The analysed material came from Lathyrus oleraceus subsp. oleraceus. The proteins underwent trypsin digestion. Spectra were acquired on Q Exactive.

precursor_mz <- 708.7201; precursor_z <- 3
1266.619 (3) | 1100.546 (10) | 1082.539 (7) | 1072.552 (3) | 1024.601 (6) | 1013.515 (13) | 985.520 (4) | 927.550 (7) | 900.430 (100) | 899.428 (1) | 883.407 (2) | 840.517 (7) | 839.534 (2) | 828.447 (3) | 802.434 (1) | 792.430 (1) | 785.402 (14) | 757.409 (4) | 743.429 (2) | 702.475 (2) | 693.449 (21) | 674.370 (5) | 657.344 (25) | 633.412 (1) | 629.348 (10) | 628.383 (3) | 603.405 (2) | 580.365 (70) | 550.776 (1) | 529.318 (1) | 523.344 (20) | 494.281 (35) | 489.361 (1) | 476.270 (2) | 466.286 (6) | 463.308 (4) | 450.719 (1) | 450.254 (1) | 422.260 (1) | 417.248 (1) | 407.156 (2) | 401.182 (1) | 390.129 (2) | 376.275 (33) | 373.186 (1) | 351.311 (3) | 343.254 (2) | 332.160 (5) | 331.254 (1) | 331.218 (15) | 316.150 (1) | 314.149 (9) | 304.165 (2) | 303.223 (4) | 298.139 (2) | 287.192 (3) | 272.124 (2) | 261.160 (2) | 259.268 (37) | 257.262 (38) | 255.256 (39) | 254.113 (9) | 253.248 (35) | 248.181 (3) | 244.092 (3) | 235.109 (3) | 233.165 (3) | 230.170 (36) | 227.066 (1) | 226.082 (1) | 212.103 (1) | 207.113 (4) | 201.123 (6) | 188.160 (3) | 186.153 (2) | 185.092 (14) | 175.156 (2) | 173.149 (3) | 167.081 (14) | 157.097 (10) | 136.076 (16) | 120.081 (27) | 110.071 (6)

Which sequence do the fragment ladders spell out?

Precursor m/z 708.7201, charge 3+, neutral mass 2123.138 Da.

Take water plus a proton (19.018) as the start and read the y series from the C-terminus:
y1 376.275: +357.257 = K(+229.16)
y2 523.344: +147.069 = F
y3 580.365: +57.021 = G
y4 693.449: +113.084 = L/I
y5 840.517: +147.068 = F
y6 927.550: +87.033 = S
y7 1024.601: +97.051 = P
From: last y ion; to: whole peptide (MH+); difference: 1099.54 = an open gap

b series from the N-terminal end, starting value H+ (1.007):
b1 331.218: +330.211 = T with the terminal +229.16
b2 494.281: +163.063 = Y
b3 657.344: +163.063 = Y
b4 785.402: +128.058 = Q
b5 900.430: +115.028 = D
b6 1013.515: +113.085 = L/I
b7 1100.546: +87.031 = S

The spectrum is assigned to [TMT6plex]-TYYQDISPSFLGFK[TMT6plex], calculated mass 2123.134 Da. The ladders do not distinguish L from I.

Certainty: very strong
Peak annotations:
900.43 → b5
580.37 → y3
230.17 → tag ion
494.28 → b2
376.28 → y1
120.08 → immonium F
657.34 → b3
693.45 → y4
523.34 → y2
136.08 → immonium Y
331.22 → b1
185.09 → int. SP
785.40 → b4
167.08 → int. SP-H2O
1013.52 → b6
1100.55 → b7
157.10 → int. SP-CO
629.35 → a3
314.15 → int. PSF-H2O
254.11 → int. SPS-H2O
840.52 → y5
927.55 → y6
1082.54 → b7-H2O
201.12 → int. IS
466.29 → a2
1024.60 → y7
332.16 → int. PSF
985.52 → a6
303.22 → a1
757.41 → a4
207.11 → int. SF-CO
244.09 → int. QD
1072.55 → a7
1266.62 → b9-H2O
233.17 → int. FL-CO
235.11 → int. SF
476.27 → b2-H2O
272.12 → int. SPS
883.41 → b5-NH3
261.16 → int. FL
298.14 → int. DIS-H2O
407.16 → int. YQD
316.15 → int. DIS